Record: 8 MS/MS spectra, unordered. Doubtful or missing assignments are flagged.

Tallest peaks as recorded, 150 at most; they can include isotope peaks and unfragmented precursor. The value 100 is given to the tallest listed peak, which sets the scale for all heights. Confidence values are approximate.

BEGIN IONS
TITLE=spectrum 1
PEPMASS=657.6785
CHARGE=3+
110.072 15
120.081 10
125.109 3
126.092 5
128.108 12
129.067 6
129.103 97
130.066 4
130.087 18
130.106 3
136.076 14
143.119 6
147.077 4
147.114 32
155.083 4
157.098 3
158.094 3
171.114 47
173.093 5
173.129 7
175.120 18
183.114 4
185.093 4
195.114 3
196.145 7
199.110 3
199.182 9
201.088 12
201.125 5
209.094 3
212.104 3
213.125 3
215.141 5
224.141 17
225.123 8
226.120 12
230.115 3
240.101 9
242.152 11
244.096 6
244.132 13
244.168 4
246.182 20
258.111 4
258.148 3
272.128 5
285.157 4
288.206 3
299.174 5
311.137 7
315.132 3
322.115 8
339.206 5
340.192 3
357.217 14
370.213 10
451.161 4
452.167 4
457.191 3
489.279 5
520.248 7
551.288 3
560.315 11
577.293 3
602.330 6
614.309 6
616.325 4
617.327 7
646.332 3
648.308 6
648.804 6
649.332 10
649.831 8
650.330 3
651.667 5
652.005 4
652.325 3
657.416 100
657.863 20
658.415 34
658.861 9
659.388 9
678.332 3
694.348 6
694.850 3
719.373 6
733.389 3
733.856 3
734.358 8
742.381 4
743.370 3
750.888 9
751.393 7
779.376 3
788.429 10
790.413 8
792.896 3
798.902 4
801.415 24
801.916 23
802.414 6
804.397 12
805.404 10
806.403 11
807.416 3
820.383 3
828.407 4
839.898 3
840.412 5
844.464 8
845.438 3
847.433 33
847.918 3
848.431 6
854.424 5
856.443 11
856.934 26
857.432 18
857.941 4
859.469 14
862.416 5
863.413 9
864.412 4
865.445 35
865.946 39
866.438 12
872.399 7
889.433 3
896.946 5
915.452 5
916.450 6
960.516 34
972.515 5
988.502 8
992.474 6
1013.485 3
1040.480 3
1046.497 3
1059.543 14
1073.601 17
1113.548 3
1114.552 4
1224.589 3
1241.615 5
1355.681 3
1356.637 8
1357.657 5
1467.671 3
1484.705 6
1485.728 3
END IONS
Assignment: [+42.0106]-AKQTLENERGELANEVK
Estimated probability: 85%
Fragment ions: y1-H2O at 129.103, y1-NH3 at 130.087, y1-H2O M+1 at 130.106, y1 at 147.114, b2-H2O at 224.141, b2-NH3 at 225.123, b2 at 242.152, y2 at 246.182, internal LAN at 299.174, internal ANE at 315.132, y3-H2O at 357.217, b3 at 370.213, y12^2 at 694.348, y12^2 M+1 at 694.850, y13-NH3^2 at 742.381, y13^2 at 750.888, y13^2 M+1 at 751.393, y14-NH3^2 at 792.896, b14^2 at 798.902, y14^2 at 801.415, y14^2 M+1 at 801.916, y14^2 M+2 at 802.414, b15-H2O^2 at 854.424, y15-H2O^2 at 856.443, y15-NH3^2 at 856.934, y15-NH3^2 M+1 at 857.432, y15-NH3^2 M+2 at 857.941, y15^2 at 865.445, y15^2 M+1 at 865.946, y11-NH3 at 1241.615

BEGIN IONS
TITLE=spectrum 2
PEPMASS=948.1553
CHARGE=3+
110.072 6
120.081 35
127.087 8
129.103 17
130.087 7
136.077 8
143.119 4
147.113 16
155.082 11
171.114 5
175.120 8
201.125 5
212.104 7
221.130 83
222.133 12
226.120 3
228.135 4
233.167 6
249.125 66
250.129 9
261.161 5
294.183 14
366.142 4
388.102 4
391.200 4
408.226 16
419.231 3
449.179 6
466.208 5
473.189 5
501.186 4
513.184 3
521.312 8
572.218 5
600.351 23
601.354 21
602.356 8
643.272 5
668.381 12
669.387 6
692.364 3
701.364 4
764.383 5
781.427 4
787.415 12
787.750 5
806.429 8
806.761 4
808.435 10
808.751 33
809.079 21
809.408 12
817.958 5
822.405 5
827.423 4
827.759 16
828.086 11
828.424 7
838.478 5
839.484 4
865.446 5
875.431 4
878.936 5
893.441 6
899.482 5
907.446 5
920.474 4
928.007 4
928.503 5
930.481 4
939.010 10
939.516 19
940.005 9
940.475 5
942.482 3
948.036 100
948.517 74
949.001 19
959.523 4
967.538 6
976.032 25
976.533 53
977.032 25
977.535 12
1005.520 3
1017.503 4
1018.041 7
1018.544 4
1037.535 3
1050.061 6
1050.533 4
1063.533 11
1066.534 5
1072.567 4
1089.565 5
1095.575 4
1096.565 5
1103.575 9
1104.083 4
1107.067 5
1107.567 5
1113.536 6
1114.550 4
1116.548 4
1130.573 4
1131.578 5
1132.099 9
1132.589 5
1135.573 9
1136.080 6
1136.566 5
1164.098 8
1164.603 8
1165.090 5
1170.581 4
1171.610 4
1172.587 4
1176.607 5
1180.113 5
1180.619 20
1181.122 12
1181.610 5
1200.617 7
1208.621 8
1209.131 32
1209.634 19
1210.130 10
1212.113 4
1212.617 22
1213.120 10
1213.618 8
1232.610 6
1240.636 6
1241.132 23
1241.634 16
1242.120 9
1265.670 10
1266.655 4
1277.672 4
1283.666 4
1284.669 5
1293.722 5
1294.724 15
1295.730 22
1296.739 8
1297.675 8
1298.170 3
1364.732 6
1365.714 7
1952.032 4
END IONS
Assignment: TFIGPGGNM[+15.9949]PGYLRPETAQ[+0.9840]GIFLNFK
Estimated probability: 90%
Fragment ions: Imm-F at 120.081, internal GP-CO at 127.087, y1-H2O at 129.103, y1-NH3 at 130.087, Imm-Y at 136.077, internal IG-CO at 143.119, y1 at 147.113, internal GP at 155.082, internal IG at 171.114, internal GPG at 212.104, a2 at 221.130, a2 M+1 at 222.133, internal LN at 228.135, b2 at 249.125, b2 M+1 at 250.129, y4^2 at 261.161, y2 at 294.183, y3-NH3 at 391.200, y3 at 408.226, b4 at 419.231, y4 at 521.312, y5 at 668.381, y5 M+1 at 669.387, y14^2 at 817.958, y7 at 838.478, y7 M+1 at 839.484, y24^3 at 865.446, y15^2 at 899.482, y16^2 at 928.007, y16^2 M+1 at 928.503, precursor-NH3^3 at 942.482, y8 at 967.538, y17^2 at 976.533, y17^2 M+1 at 977.032, y17^2 M+2 at 977.535, y18-CH4SO^2 at 1018.041, y18-CH4SO^2 M+1 at 1018.544, y18^2 at 1050.061, y20-CH4SO^2 at 1103.575, y20-CH4SO^2 M+1 at 1104.083, y19^2 at 1107.067, y19^2 M+1 at 1107.567, y20^2 at 1135.573, y20^2 M+1 at 1136.080, y21^2 at 1164.098, y21^2 M+1 at 1164.603, y22-CH4SO^2 at 1180.619, y22-CH4SO^2 M+1 at 1181.122, b23-H2O^2 at 1209.131, b23-H2O^2 M+1 at 1209.634, b23-H2O^2 M+2 at 1210.130, y22^2 at 1212.617, y22^2 M+1 at 1213.120, y22^2 M+2 at 1213.618, y23-NH3^2 at 1232.610, y23^2 at 1241.132, y23^2 M+1 at 1241.634, y24-CH4SO^2 at 1265.670, y24^2 at 1297.675, y24^2 M+1 at 1298.170, y12 at 1365.714, y17 at 1952.032

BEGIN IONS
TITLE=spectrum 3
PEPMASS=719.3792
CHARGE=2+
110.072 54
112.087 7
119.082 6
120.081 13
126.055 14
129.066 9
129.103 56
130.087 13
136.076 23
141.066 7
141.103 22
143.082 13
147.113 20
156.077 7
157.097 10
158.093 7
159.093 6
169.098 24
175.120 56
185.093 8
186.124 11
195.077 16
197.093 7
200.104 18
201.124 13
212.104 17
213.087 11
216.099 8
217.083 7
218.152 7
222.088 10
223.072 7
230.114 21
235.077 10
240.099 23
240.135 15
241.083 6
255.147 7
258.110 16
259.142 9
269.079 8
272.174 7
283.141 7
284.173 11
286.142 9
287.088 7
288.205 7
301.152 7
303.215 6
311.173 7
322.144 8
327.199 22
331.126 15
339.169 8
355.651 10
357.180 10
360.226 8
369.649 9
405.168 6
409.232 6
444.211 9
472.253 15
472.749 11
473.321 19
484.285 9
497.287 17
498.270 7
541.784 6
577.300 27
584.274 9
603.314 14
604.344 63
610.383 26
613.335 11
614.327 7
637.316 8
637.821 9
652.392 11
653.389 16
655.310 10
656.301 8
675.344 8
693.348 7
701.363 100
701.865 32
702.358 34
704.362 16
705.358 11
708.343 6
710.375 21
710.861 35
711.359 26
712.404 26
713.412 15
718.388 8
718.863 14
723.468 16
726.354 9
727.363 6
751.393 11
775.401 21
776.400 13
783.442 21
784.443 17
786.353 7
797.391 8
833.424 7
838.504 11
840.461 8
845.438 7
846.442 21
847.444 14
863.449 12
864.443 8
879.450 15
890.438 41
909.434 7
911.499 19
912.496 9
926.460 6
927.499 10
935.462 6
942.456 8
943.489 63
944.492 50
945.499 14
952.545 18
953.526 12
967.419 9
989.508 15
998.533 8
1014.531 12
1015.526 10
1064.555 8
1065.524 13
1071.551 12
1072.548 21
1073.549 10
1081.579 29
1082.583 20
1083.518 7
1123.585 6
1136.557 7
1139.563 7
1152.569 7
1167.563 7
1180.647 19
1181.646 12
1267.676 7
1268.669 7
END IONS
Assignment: [+42.0106]-QSVENDIHGLRK
Estimated probability: 85%
Fragment ions: Imm-H at 110.072, Imm-R-NH3 at 112.087, y1-H2O at 129.103, y1-NH3 at 130.087, a1 at 143.082, y1 at 147.113, a2 at 230.114, b2-H2O at 240.099, b2-NH3 at 241.083, b2 at 258.110, y2 at 303.215, b3-H2O at 339.169, b3 at 357.180, y4 at 473.321, y5 at 610.383, b11-H2O^2 at 637.316, b11-NH3^2 at 637.821, precursor-H2O^2 at 710.375, precursor-NH3^2 at 710.861, precursor-NH3^2 M+1 at 711.359, y6 at 723.468, y7 at 838.504, y8 at 952.545, y9-NH3 at 1064.555, y9 at 1081.579, y9 M+1 at 1082.583, y10 at 1180.647, y10 M+1 at 1181.646, y11 at 1267.676, y11 M+1 at 1268.669

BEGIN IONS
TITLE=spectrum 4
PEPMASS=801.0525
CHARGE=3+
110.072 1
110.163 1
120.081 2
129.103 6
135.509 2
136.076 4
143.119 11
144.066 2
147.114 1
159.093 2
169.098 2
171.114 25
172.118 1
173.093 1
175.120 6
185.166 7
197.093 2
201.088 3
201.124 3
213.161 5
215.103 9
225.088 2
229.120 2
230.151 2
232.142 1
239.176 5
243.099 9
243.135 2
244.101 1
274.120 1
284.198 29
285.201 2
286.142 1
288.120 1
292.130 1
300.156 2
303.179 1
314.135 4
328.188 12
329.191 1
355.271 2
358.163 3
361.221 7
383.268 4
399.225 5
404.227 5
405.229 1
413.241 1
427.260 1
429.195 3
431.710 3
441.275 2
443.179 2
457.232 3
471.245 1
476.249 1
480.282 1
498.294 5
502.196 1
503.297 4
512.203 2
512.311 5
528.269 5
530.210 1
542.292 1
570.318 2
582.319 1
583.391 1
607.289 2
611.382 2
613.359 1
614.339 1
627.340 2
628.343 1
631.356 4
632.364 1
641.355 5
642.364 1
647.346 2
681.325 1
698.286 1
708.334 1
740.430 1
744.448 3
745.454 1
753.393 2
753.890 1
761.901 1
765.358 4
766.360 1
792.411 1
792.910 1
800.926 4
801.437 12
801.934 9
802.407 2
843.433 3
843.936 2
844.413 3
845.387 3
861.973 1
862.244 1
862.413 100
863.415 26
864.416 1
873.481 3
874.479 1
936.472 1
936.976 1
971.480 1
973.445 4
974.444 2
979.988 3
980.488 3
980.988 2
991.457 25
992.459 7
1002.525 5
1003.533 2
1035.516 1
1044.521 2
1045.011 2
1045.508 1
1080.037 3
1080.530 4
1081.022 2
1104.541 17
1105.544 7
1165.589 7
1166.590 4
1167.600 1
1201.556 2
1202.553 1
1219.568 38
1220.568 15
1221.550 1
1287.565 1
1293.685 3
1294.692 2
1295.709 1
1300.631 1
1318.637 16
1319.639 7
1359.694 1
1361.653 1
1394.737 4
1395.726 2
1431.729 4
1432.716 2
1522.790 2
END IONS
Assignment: [+42.0106]-AEAESWYQTKYEELQVTAGR
Estimated probability: 85%
Fragment ions: Imm-Y at 136.076, Imm-W at 159.093, y1 at 175.120, a2 at 215.103, b2-H2O at 225.088, y2 at 232.142, b2 at 243.099, b2 M+1 at 244.101, a3 at 286.142, y3 at 303.179, b3 at 314.135, y4 at 404.227, y4 M+1 at 405.229, b4 at 443.179, y5 at 503.297, b5-H2O at 512.203, b5 at 530.210, y6 at 631.356, y6 M+1 at 632.364, y11^2 at 647.346, b6-H2O at 698.286, y13-NH3^2 at 753.393, y13-NH3^2 M+1 at 753.890, y13^2 at 761.901, y14^2 at 843.433, y14^2 M+1 at 843.936, y8 at 873.481, y8 M+1 at 874.479, y15^2 at 936.472, y15^2 M+1 at 936.976, y16-NH3^2 at 971.480, y16^2 at 979.988, y16^2 M+1 at 980.488, y16^2 M+2 at 980.988, y9 at 1002.525, y9 M+1 at 1003.533, y18^2 at 1080.037, y18^2 M+1 at 1080.530, y18^2 M+2 at 1081.022, y10 at 1165.589, y10 M+1 at 1166.590, y10 M+2 at 1167.600, y11 at 1293.685, y11 M+1 at 1294.692, y12 at 1394.737, y13 at 1522.790

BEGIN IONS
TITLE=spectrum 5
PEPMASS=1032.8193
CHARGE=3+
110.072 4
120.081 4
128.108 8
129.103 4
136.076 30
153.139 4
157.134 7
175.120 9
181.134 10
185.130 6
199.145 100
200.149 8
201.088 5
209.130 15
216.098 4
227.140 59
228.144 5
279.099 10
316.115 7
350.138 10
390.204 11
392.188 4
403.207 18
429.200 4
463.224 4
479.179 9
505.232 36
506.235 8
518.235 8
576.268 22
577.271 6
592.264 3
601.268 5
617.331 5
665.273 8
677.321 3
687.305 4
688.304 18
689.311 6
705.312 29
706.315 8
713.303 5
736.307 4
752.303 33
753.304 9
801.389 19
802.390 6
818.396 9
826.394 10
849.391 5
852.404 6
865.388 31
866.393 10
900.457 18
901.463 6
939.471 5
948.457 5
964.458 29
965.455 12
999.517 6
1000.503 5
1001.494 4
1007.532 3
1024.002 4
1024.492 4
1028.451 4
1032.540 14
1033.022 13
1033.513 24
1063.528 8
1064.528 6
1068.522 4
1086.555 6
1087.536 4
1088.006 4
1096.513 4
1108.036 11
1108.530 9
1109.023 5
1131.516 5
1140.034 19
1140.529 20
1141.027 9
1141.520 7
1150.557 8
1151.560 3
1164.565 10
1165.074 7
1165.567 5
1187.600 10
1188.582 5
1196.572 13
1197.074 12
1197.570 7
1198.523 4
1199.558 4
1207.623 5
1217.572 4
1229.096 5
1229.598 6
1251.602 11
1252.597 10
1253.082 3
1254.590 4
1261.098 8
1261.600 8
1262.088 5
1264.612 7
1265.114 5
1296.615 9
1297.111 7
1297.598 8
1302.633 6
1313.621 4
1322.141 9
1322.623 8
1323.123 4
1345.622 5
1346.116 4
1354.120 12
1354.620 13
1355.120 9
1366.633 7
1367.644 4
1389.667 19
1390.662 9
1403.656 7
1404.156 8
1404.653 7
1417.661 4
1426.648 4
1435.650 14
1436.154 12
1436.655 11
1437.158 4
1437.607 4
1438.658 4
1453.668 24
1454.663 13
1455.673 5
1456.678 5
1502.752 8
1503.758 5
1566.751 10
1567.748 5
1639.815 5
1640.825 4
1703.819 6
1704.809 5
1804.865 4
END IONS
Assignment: [+42.0106]-ALYDAELSQMQTHISDTSVVLSM[+15.9949]DNNR
Estimated probability: 90%
Fragment ions: Imm-H at 110.072, Imm-Y at 136.076, y1 at 175.120, a2 at 199.145, a2 M+1 at 200.149, internal AE at 201.088, b2-H2O at 209.130, internal SQ at 216.098, b2 at 227.140, b2 M+1 at 228.144, internal YD at 279.099, internal DAE at 316.115, internal YDA at 350.138, b3 at 390.204, y3 at 403.207, internal DAEL at 429.200, internal LYDA at 463.224, internal YDAE at 479.179, b4 at 505.232, b4 M+1 at 506.235, y4 at 518.235, b5 at 576.268, b5 M+1 at 577.271, y5-CH4SO at 601.268, y5 at 665.273, a6 at 677.321, b6-H2O at 687.305, y6-CH4SO at 688.304, y6-CH4SO M+1 at 689.311, b6 at 705.312, b6 M+1 at 706.315, y6 at 752.303, y6 M+1 at 753.304, y7-CH4SO at 801.389, y7-CH4SO M+1 at 802.390, b7 at 818.396, y15^2 at 852.404, y7 at 865.388, y7 M+1 at 866.393, y8-CH4SO at 900.457, y8-CH4SO M+1 at 901.463, y8 at 964.458, y8 M+1 at 965.455, y9 at 1063.528, y9 M+1 at 1064.528, y10-CH4SO at 1086.555, y19-NH3^2 at 1088.006, y19^2 at 1096.513, y20-CH4SO^2 at 1108.036, y20-CH4SO^2 M+1 at 1108.530, y20-CH4SO^2 M+2 at 1109.023, y20-NH3^2 at 1131.516, y20^2 at 1140.034, y20^2 M+1 at 1140.529, y20^2 M+2 at 1141.027, y20^2 M+3 at 1141.520, y10 at 1150.557, y10 M+1 at 1151.560, b21-NH3^2 at 1164.565, b21-NH3^2 M+1 at 1165.074, b21-NH3^2 M+2 at 1165.567, y11-CH4SO at 1187.600, y21^2 at 1196.572, y21^2 M+1 at 1197.074, y21^2 M+2 at 1197.570, y22-CH4SO^2 at 1229.096, y22-CH4SO^2 M+1 at 1229.598, y11 at 1251.602, y11 M+1 at 1252.597, y22^2 at 1261.098, y22^2 M+1 at 1261.600, y23-CH4SO^2 at 1264.612, y23-CH4SO^2 M+1 at 1265.114, y23^2 at 1296.615, y23^2 M+1 at 1297.111, y12-CH4SO at 1302.633, y24^2 at 1354.120, y24^2 M+1 at 1354.620, y24^2 M+2 at 1355.120, y12 at 1366.633, y12 M+1 at 1367.644, y13-CH4SO at 1389.667, y13-CH4SO M+1 at 1390.662, y25-CH4SO^2 at 1403.656, y25-CH4SO^2 M+1 at 1404.156, y25-CH4SO^2 M+2 at 1404.653, y25-H2O^2 at 1426.648, y25^2 at 1435.650, y25^2 M+1 at 1436.154, y25^2 M+2 at 1436.655, y25^2 M+3 at 1437.158, y13 at 1453.668, y13 M+1 at 1454.663, y13 M+2 at 1455.673, y13 M+3 at 1456.678, y14-CH4SO at 1502.752, y14-CH4SO M+1 at 1503.758, y14 at 1566.751, y14 M+1 at 1567.748, y15-CH4SO at 1639.815, y15-CH4SO M+1 at 1640.825, y15 at 1703.819, y15 M+1 at 1704.809, y16 at 1804.865

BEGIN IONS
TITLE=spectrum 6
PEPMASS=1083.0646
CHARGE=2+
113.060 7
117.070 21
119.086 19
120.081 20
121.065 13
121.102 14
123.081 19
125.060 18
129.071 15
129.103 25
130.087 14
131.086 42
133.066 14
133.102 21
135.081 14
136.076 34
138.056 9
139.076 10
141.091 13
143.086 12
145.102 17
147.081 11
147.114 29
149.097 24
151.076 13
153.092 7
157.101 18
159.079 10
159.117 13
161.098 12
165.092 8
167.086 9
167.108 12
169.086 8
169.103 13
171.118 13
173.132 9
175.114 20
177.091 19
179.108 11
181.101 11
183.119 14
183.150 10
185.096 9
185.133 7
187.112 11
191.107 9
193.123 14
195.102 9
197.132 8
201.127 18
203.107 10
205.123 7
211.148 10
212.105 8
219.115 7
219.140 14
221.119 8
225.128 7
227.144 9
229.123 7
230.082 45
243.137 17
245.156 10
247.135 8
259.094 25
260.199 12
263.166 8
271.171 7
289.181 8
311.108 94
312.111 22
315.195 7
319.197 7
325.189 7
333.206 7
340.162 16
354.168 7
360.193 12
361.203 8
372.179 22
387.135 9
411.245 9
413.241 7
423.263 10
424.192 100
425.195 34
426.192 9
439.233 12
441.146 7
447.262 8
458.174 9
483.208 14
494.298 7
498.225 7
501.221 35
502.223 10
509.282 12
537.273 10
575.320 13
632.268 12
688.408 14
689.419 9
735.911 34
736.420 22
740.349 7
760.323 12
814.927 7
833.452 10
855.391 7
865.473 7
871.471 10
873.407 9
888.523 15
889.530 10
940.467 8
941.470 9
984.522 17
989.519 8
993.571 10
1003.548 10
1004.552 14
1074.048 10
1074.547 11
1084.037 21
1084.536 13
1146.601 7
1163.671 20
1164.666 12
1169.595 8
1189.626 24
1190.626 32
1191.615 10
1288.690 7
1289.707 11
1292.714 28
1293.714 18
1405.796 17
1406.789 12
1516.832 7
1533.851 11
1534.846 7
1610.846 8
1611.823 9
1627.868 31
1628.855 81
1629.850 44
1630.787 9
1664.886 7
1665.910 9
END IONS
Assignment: [+42.0106]-TDLEMQIEGLKEELAYLK
Estimated probability: 80%
Fragment ions: y1-H2O at 129.103, y1-NH3 at 130.087, Imm-Y at 136.076, y1 at 147.114, b2 at 259.094, y2 at 260.199, b3-H2O at 354.168, b3 at 372.179, y3 at 423.263, b4-H2O at 483.208, y4 at 494.298, b4 at 501.221, b4 M+1 at 502.223, b5 at 632.268, b6 at 760.323, b7-H2O at 855.391, y7 at 865.473, b7 at 873.407, y8 at 993.571, precursor-H2O^2 at 1074.048, precursor-H2O^2 M+1 at 1074.547, y10 at 1163.671, y10 M+1 at 1164.666, y11 at 1292.714, y11 M+1 at 1293.714, y12 at 1405.796, y12 M+1 at 1406.789, y13-NH3 at 1516.832, y13 at 1533.851, y13 M+1 at 1534.846, y14 at 1664.886

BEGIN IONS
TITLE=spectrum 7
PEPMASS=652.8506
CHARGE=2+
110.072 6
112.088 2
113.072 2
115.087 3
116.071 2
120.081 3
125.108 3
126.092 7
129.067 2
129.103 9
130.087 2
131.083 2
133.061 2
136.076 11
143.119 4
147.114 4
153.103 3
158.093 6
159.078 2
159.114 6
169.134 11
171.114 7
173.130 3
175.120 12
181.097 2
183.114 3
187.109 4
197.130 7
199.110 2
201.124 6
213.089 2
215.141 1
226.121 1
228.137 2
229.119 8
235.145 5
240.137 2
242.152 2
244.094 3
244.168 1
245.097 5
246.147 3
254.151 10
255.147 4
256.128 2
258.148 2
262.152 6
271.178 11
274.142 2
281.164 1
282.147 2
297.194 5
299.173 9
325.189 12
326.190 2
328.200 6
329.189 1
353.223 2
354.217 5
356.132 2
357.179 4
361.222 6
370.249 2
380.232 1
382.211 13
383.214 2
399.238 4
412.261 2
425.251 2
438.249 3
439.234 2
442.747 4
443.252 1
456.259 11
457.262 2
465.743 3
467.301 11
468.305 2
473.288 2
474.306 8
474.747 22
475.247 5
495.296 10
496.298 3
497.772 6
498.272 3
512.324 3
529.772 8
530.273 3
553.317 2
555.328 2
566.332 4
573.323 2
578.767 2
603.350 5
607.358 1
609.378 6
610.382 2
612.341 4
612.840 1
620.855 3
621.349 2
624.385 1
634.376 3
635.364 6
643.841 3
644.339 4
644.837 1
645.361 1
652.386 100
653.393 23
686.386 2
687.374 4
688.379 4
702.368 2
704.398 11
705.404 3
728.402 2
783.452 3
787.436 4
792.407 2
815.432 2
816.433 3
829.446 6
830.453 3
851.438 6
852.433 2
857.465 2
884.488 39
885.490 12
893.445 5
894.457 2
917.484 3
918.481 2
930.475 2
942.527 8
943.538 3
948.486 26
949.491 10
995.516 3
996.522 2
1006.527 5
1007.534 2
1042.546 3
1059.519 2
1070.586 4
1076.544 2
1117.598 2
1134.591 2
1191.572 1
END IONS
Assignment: [+42.0106]-KQITM[+15.9949]EELVR
Estimated probability: 40%
Fragment ions: Imm-R-NH3 at 112.088, a1 at 143.119, y1-NH3 at 158.093, b1 at 171.114, y1 at 175.120, a2 at 271.178, b2-H2O at 281.164, b2-NH3 at 282.147, b2 at 299.173, y3-NH3 at 370.249, b3 at 412.261, b4-H2O at 495.296, b4-H2O M+1 at 496.298, precursor-CH4SO^2 at 620.855, precursor-H2O^2 at 643.841, precursor-NH3^2 at 644.339, precursor-NH3^2 M+1 at 644.837, y5 at 645.361, y6-CH4SO at 728.402, y7-CH4SO at 829.446, y7-CH4SO M+1 at 830.453, y7 at 893.445, y8-CH4SO at 942.527, y8-CH4SO M+1 at 943.538, y8 at 1006.527, y8 M+1 at 1007.534, y9-CH4SO at 1070.586, y9 at 1134.591

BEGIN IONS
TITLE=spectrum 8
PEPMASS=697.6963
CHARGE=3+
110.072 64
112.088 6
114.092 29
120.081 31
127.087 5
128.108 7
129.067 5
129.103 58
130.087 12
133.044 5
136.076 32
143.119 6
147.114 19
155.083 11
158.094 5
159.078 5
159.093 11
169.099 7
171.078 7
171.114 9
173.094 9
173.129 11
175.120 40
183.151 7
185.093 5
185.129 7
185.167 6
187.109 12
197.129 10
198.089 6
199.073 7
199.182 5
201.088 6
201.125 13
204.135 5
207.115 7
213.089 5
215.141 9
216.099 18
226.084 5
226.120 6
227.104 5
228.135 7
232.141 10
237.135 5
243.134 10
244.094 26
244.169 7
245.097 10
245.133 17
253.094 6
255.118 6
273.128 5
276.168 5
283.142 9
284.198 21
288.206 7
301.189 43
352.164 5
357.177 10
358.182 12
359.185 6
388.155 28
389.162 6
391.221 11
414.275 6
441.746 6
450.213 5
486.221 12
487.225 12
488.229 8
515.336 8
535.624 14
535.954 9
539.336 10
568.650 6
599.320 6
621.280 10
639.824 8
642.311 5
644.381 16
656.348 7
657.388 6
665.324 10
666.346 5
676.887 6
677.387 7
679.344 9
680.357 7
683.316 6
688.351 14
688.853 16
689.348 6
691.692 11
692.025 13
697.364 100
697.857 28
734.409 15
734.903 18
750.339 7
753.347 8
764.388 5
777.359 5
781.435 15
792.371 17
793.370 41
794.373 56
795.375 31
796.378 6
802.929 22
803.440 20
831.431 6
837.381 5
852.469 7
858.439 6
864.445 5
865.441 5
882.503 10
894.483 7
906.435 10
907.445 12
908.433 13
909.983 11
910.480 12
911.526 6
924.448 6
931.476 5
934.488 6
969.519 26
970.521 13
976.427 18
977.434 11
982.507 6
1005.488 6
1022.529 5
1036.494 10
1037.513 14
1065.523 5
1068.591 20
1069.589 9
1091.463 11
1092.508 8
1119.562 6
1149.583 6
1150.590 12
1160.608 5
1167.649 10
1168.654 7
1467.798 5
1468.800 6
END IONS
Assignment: [+42.0106]-VMDVHDGKVVSTHEQVLR
Estimated probability: 90%
Fragment ions: Imm-H at 110.072, Imm-R-NH3 at 112.088, a1 at 114.092, y1-NH3 at 158.094, y1 at 175.120, a2 at 245.133, b2-H2O at 255.118, b2 at 273.128, y2 at 288.206, internal DVH at 352.164, internal EQV at 357.177, b3 at 388.155, b3 M+1 at 389.162, y6^2 at 391.221, internal KVVS at 414.275, y7^2 at 441.746, b4 at 487.225, b4 M+1 at 488.229, y4 at 515.336, y15^3 at 568.650, y5 at 644.381, y12^2 at 676.887, y12^2 M+1 at 677.387, precursor-H2O^3 at 691.692, precursor-H2O^3 M+1 at 692.025, y13^2 at 734.409, y6 at 781.435, y14^2 at 802.929, y15^2 at 852.469, b8-H2O at 906.435, y16^2 at 909.983, y16^2 M+1 at 910.480, y8 at 969.519, y8 M+1 at 970.521, b9-H2O at 1005.488, y9 at 1068.591, y9 M+1 at 1069.589, y10 at 1167.649, y10 M+1 at 1168.654, y13 at 1467.798, y13 M+1 at 1468.800

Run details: Sample organism: Homo sapiens. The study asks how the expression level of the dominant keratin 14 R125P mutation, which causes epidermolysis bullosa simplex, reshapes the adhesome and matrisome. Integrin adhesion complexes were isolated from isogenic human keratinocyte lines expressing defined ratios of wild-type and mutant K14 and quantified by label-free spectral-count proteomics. Conditions of this sample: material: integrin adhesion complexes from keratinocytes; time: 72 h culture; extract: DTBP-crosslinked integrin adhesion complex isolation, in-gel trypsin digestion. Protease for the digest: trypsin. The data come from Q Exactive HF.